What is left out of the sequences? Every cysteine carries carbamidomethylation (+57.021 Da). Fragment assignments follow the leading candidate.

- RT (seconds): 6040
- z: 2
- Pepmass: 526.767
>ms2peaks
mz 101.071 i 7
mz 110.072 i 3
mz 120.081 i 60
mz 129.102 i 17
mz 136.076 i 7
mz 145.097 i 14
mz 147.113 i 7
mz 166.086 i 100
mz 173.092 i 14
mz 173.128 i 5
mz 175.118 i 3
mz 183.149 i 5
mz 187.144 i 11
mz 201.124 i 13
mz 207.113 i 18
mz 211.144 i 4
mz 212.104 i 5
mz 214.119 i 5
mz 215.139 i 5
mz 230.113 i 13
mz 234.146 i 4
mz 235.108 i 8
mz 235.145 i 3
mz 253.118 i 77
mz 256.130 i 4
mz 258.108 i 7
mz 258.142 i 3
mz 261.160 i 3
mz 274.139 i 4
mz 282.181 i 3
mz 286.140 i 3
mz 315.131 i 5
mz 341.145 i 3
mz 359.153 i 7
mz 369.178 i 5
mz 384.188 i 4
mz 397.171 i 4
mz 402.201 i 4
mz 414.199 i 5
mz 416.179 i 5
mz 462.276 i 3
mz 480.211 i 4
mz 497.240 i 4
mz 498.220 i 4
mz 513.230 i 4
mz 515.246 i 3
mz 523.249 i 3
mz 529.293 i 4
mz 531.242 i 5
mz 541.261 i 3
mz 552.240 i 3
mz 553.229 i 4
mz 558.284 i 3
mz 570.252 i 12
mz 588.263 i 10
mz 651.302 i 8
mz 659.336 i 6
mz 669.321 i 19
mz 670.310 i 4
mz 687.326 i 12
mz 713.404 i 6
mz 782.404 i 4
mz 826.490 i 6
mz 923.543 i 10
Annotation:
ion	m/z
immonium Q	101.071
immonium F	120.081
a2	145.097
y1	166.086
b2	173.092
int(IS-CO)	173.128
int(IS)	201.124
int(TQ-H2O)	212.104
int(TQ)	230.113
y2-H2O	235.108
y2	253.118
b3-H2O	256.130
int(QE)	258.108
b3	274.139
int(EGV)	286.140
int(QEG)	315.131
b4-H2O	384.188
b4	402.201
int(QEGV)	414.199
int(TQEG)	416.179
b5-H2O	513.230
b5	531.242
b6-H2O	570.252
b6	588.263
a7	659.336
b7-H2O	669.321
b7-NH3	670.310
b7	687.326
b8-H2O	782.404
What it could be: {"TATQEGVISF": 0.99}
Molecular formula: C46H73N11O17
Monoisotopic mass: 1051.5186 Da
Bond coverage: 8 of 9
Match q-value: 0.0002
Protein: ADP,ATP carrier protein 2 (PET9, P18239)
Organism: Saccharomyces cerevisiae
Neutral mass: 1051.519 Da
Residues whose order the peaks leave open: T1-A2

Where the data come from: Sample from Saccharomyces cerevisiae. Experimental condition: material: mitochondria. The digesting enzyme was trypsin. Mass spectrometer used: Orbitrap Exploris 480.